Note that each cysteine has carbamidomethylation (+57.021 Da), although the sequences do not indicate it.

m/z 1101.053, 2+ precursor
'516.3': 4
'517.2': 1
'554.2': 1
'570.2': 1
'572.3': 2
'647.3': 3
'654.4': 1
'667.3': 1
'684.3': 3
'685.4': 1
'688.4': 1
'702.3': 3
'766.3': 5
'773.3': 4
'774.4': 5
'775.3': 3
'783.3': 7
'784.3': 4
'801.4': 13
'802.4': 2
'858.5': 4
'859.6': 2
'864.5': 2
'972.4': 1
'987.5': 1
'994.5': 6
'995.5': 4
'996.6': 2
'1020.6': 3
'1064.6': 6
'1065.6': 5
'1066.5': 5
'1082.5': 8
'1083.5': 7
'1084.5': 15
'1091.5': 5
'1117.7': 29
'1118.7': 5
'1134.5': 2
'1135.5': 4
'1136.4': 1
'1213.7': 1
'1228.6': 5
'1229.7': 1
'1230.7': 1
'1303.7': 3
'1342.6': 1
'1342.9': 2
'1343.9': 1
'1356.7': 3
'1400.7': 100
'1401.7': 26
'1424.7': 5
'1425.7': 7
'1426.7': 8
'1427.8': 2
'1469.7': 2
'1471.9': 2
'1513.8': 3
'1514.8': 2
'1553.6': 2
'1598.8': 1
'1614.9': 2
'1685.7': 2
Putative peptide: VNDEETLPGEPGVDIYNLVK
Posterior probability: 90%
Could also be: none
Elemental formula: C97H153N23O35 | Calculated mass: 2200.0899 Da | Cleavages seen: 6 of 19 | Measured neutral mass: 2200.091 Da | Residues whose order the peaks leave open: V1-N2, D3-T6, G9-E10, G12-K20
Explained peaks:
| m/z | ion |
|---|---|
| 1400.7 | y13 |
| 1117.7 | y10 |
| 1401.7 | y13 M+1 |
| 1084.5 | b10 |
| 801.4 | b7 |
| 783.3 | b7-H2O |
| 994.5 | y18++ |
| 1424.7 | a14 |
| 1118.7 | y10 M+1 |
| 1066.5 | b10-H2O |
| 1228.6 | y11-H2O |
| 773.3 | a7 |
| 1020.6 | y9 |
| 1513.8 | y14 |
| 1303.7 | y12 |
| 1514.8 | y14 M+1 |
| 802.4 | b7 M+1 |

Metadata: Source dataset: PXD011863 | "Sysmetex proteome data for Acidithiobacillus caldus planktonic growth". The sample derives from Acidithiobacillus caldus. Recorded for this sample: material: planktonic cells. Protein digestion was performed with trypsin. Note that the instrument was LTQ Orbitrap Elite. Fragments were measured at unit resolution, so match them within 0.5 m/z.